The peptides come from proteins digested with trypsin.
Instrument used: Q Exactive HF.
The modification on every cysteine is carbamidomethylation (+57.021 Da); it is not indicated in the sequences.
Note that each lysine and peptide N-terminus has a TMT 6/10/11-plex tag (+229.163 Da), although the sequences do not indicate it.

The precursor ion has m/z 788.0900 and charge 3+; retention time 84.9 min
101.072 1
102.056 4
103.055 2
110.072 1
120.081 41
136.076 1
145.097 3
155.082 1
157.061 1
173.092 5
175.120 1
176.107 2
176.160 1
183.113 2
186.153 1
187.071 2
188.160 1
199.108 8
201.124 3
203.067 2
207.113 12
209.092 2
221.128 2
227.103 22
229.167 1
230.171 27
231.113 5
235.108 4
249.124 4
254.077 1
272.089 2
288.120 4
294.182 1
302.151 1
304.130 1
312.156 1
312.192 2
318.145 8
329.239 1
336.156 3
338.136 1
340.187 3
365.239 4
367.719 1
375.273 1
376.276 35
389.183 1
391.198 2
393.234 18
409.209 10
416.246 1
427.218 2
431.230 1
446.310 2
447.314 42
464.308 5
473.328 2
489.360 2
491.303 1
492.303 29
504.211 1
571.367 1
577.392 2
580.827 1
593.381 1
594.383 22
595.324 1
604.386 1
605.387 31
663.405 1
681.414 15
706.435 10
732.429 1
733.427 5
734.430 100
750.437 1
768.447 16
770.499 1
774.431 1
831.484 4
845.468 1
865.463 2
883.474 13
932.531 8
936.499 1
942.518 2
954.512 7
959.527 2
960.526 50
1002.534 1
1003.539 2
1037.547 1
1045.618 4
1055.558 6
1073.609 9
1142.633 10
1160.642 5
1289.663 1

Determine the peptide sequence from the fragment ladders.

From precursor m/z 788.0900 and charge 3+, the neutral mass comes to 2361.248 Da.

y ions, from the C-terminus, starting at water plus a proton (19.018):
y1 376.276: +357.258 = K(+229.16)
y2 447.314: +71.038 = A
y3 594.383: +147.069 = F
y4 681.414: +87.031 = S
y5 768.447: +87.033 = S
y6 883.474: +115.027 = D
y7 954.512: +71.038 = A
y8 1055.558: +101.046 = T
y10 1289.663: +234.105 = a gap, perhaps A + Y, or F + S, or H + P
End of the y ladder to MH+: 1072.59 = an unassigned stretch

Take a proton (1.007) as the start and read the b series from the N-terminus:
b1 393.234: +392.227 = Y with the terminal +229.16
b2 492.303: +99.069 = V
b3 605.387: +113.084 = L/I
b4 734.430: +129.043 = E
b5 831.484: +97.054 = P
b6 960.526: +129.042 = E
b7 1073.609: +113.083 = L/I
b8 1160.642: +87.033 = S

The complement of y 1055.558 lies 147.06 from b 1160.642: F

We match the spectrum to YVLEPEISFTADSSFAK, calculated mass 2361.251 Da. The masses do not tell L from I, so that choice is not read from the ladders.

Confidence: 90%
Annotation: 734.430 -> b4 | 960.526 -> b6 | 447.314 -> y2 | 120.081 -> immonium F | 376.276 -> y1 | 605.387 -> b3 | 492.303 -> b2 | 230.171 -> tag ion | 594.383 -> y3 | 227.103 -> internal EP | 393.234 -> b1 | 768.447 -> y5 | 681.414 -> y4 | 883.474 -> y6 | 207.113 -> internal SF-CO | 1142.633 -> b8-H2O | 706.435 -> a4 | 1073.609 -> b7 | 199.108 -> internal EP-CO | 932.531 -> a6 | 318.145 -> internal SFT-H2O | 954.512 -> y7 | 1055.558 -> y8 | 464.308 -> a2 | 231.113 -> internal FT-H2O | 1160.642 -> b8 | 173.092 -> internal TA | 235.108 -> internal SF | 288.120 -> internal TAD | 249.124 -> internal FT | 831.484 -> b5 | 102.056 -> immonium E | 365.239 -> a1 | 1045.618 -> a7 | 340.187 -> internal LEP | 201.124 -> internal IS | 145.097 -> internal TA-CO | 336.156 -> internal SFT | 427.218 -> internal PEIS | 942.518 -> b6-H2O | 221.128 -> internal FT-CO | 203.067 -> internal DS | 183.113 -> internal IS-H2O | 577.392 -> a3 | 865.463 -> y6-H2O | 187.071 -> internal AD | 209.092 -> internal EP-H2O | 1289.663 -> y10 | 1037.547 -> y8-H2O | 663.405 -> y4-H2O | 750.437 -> y5-H2O | 936.499 -> y7-H2O | 155.082 -> internal TA-H2O | 136.076 -> immonium Y